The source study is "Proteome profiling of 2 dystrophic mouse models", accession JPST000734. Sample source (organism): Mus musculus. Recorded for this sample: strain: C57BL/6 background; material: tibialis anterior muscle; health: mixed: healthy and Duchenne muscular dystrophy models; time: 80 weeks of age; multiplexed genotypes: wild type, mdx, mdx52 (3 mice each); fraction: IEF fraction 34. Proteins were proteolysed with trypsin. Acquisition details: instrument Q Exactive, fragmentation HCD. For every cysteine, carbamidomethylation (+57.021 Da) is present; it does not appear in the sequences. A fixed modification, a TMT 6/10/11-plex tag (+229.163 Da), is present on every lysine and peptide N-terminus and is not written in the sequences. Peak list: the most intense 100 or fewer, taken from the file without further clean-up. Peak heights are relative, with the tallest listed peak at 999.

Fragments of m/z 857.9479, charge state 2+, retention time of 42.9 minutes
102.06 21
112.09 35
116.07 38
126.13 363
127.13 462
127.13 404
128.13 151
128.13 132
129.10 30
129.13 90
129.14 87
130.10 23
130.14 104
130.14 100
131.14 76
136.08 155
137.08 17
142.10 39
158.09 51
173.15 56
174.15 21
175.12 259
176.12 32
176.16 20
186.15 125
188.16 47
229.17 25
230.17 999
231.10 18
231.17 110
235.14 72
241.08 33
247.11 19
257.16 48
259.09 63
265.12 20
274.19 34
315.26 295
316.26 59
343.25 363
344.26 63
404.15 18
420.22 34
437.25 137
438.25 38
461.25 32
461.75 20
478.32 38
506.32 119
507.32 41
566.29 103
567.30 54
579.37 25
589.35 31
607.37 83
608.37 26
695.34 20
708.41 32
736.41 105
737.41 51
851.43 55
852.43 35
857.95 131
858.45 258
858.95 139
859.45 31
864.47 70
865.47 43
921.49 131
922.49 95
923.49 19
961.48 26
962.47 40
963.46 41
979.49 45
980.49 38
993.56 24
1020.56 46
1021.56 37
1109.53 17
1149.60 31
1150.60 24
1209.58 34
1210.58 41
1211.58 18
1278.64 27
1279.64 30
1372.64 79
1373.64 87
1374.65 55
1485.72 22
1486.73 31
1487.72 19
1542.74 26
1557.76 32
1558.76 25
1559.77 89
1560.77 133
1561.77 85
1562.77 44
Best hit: IYTEQGVEEYVR 99%
Molecular formula: C74[13C]4H120N17[15N]O25
Monoisotopic mass: 1713.8777 Da
Share of listed intensity explained: 87%
Bond coverage: 11 of 11
From protein: Cytosolic 5'-nucleotidase 1A (Nt5c1a, A3KFX0)
Position in protein: 67-78
Observed mass: 1713.881 Da
Residues whose order the peaks leave open: none
Assigned peaks:
E immonium 102.06
R-NH3 immonium 112.09
reporter ion 126.13
reporter ion 127.13
reporter ion 127.13
reporter ion 128.13
reporter ion 128.13
reporter ion 129.13
reporter ion 129.14
reporter ion 130.14
reporter ion 130.14
reporter ion 131.14
Y immonium 136.08
Y immonium 13C 137.08
y1-NH3 158.09
y1 175.12
y1 13C 176.12
tag ion 230.17
internal TE 231.10
tag ion 13C 231.17
internal EE-H2O 241.08
internal YT-H2O 247.11
y2-NH3 257.16
internal EE 259.09
internal YT 265.12
y2 274.19
a1 315.26
a1 13C 316.26
b1 343.25
b1 13C 344.26
y3-NH3 420.22
y3 437.25
y3 13C 438.25
a2 478.32
b2 506.32
b2 13C 507.32
y4 566.29
y4 13C 567.30
a3 579.37
b3-H2O 589.35
b3 607.37
b3 13C 608.37
y5 695.34
a4 708.41
b4 736.41
b4 13C 737.41
y7 851.43
y7 13C 852.43
prec++ 857.95
prec++ 13C 858.45
prec++ 13C2 858.95
prec++ 13C3 859.45
b5 864.47
b5 13C 865.47
b6 921.49
b6 13C 922.49
b6 13C2 923.49
y8-H2O 961.48
y8-NH3 962.47
y8-NH3 13C 963.46
y8 979.49
y8 13C 980.49
b7 1020.56
b7 13C 1021.56
b8 1149.60
b8 13C 1150.60
y10 1209.58
y10 13C 1210.58
y10 13C2 1211.58
b9 1278.64
b9 13C 1279.64
y11 1372.64
y11 13C 1373.64
y11 13C2 1374.65